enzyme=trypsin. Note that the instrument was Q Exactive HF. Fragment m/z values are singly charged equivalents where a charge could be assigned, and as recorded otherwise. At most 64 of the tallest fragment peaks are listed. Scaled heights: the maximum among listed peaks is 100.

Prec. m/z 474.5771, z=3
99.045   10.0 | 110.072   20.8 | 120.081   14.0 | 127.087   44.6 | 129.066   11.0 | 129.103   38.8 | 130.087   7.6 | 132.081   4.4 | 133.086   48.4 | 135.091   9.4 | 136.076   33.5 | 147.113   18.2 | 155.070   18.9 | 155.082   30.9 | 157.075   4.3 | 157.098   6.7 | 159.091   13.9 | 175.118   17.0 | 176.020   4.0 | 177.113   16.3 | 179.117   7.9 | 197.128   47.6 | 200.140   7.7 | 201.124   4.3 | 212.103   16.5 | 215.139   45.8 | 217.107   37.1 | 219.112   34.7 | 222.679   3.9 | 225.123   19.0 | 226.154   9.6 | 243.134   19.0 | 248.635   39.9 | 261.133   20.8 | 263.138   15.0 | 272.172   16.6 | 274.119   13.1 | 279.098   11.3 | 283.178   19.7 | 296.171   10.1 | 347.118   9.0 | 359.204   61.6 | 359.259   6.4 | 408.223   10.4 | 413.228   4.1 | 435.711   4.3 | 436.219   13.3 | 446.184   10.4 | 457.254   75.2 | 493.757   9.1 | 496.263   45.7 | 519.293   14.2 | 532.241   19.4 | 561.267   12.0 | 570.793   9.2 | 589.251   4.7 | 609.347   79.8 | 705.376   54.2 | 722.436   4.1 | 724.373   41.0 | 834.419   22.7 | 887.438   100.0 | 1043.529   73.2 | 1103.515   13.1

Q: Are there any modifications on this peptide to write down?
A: Yes. On the peptide: cyclisation to pyroglutamate on the N-terminus.

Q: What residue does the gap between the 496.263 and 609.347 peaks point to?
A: The gap equals 113.084 and corresponds to leucine or isoleucine (L/I), which has a residue mass of 113.084.

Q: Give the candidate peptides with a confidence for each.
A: (pyro)-QIGPGVYDIHSPR (prob. 99%)

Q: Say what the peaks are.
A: immonium H = 110.072, int. GP-CO = 127.087, int. GV-CO = 129.103, immonium Y = 136.076, int. GP = 155.082, int. GV = 157.098, y1 = 175.118, a2 = 197.128, int. GPG = 212.103, b2 = 225.123, y4 2+ = 248.635, int. VY = 263.138, y2 = 272.172, int. YD = 279.098, y5-H2O 2+ = 296.171, y3 = 359.204, a5 = 408.223, y7-NH3 2+ = 435.711, b5 = 436.219, y8 2+ = 493.757, y4 = 496.263, int. PGVYD = 532.241, y10 2+ = 570.793, y5 = 609.347, y6 = 724.373, y7 = 887.438, y9 = 1043.529

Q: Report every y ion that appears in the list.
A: y1, y2, y3, y4, y5, y6, y7, y8, y9 and y10.

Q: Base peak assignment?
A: m/z 887.438 corresponds to y7, i.e. the last 7 residues (YDIHSPR), charge 1+.

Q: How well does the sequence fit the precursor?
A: Error in ppm: -0.3 (calculated m/z 474.5772).

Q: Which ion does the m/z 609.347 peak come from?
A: m/z: 609.347 | Ion: y5 | Description: the last 5 residues (IHSPR), charge 1+